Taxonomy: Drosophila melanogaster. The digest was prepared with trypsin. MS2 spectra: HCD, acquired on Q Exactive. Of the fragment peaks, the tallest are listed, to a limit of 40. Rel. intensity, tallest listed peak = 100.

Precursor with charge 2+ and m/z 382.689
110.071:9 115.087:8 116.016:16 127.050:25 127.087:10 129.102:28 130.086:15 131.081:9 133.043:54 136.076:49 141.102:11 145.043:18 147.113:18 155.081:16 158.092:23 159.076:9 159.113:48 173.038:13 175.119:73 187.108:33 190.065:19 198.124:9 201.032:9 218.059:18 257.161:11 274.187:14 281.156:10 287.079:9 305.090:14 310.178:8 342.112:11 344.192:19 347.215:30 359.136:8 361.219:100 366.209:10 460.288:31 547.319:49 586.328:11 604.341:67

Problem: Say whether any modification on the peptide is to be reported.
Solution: Yes. To be listed: carbamidomethylation on C1.

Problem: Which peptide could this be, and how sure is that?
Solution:
- C[Carbamidomethyl]GSVSVR (almost certain, 99%)

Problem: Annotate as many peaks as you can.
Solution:
133.043 → a1
158.092 → y1-17
159.113 → internal-SV-28
175.119 → y1
187.108 → internal-SV
190.065 → a2
218.059 → b2
257.161 → y2-17
274.187 → y2
287.079 → b3-18
305.090 → b3
344.192 → y3-17
361.219 → y3
460.288 → y4
547.319 → y5
586.328 → y6-18
604.341 → y6